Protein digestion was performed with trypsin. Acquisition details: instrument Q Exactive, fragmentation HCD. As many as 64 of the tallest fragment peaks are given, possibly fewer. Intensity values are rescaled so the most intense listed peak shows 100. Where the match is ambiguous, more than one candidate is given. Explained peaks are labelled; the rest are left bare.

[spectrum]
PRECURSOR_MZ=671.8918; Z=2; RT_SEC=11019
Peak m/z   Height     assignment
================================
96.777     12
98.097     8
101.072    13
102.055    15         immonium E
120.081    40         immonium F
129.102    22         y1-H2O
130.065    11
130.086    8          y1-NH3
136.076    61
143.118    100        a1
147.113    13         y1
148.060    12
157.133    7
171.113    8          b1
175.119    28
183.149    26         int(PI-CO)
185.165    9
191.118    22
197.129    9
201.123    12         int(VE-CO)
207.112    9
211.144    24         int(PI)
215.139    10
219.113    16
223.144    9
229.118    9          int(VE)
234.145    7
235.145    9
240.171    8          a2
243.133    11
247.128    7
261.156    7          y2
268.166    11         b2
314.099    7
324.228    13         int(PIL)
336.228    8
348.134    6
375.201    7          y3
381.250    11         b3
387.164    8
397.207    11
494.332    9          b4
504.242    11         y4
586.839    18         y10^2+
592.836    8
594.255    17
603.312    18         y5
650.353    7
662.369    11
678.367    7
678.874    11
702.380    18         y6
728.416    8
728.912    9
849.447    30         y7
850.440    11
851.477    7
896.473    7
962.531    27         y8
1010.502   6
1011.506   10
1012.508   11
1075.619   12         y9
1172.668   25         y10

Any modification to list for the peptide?
Yes, carbamidomethylation on the N-terminus.

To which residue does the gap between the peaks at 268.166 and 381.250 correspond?
For a gap of 113.084, the match is leucine or isoleucine (L/I), with residue mass 113.084.

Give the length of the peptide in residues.
The peptide has 11 residues.

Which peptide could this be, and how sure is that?
[Carbamidomethyl]-LPILFVVENNK
Posterior probability: 90%

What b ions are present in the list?
b1, b2, b3 and b4.

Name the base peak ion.
The peak at m/z 143.118 is the ion a1, which here means the first residue (L), charge 1+, minus CO.